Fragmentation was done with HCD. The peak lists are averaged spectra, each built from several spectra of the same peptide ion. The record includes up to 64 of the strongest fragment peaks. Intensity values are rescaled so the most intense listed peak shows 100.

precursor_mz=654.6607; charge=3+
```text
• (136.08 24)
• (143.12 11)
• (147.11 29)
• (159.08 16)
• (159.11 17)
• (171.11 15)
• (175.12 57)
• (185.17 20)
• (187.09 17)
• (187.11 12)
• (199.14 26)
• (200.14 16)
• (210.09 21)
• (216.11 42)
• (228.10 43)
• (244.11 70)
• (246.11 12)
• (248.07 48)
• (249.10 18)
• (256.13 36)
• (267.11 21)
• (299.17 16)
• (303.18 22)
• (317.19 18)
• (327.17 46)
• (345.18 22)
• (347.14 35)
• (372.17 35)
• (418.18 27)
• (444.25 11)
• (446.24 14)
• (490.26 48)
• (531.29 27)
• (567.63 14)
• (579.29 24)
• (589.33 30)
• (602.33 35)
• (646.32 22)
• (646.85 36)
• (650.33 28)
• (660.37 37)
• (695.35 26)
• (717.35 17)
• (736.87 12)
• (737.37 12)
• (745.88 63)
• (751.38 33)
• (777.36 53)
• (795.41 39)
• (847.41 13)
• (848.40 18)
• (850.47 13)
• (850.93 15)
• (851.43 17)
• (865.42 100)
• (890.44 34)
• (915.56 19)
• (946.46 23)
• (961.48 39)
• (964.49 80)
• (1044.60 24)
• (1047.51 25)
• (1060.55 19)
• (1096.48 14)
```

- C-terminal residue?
  Arginine (R)

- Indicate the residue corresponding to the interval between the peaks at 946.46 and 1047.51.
  A gap of 101.05 fits threonine (T), residue mass 101.05.

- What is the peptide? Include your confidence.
  GWQVTGSK[Propionamide]TTQDGVEAAR (secure)

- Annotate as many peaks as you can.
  {"244.11": "b2", "175.12": "y1", "228.10": "internal-TGS-H2O", "216.11": "a2", "602.33": "y6", "372.17": "b3", "1047.51": "y10", "946.46": "y9", "345.18": "internal-VTGS", "851.43": "y16-NH3++", "717.35": "y7", "850.93": "y16-H2O++", "446.24": "y4", "737.37": "y14-H2O++", "246.11": "internal-TGS"}

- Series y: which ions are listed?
  y1, y4, y6, y7, y9 and y10.

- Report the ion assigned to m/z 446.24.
  The ion y4 accounts for m/z 446.24: the last 4 residues (EAAR), charge 1+.

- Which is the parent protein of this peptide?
  Protein YeeZ (yeeZ, P0AD12), residues 24 to 41.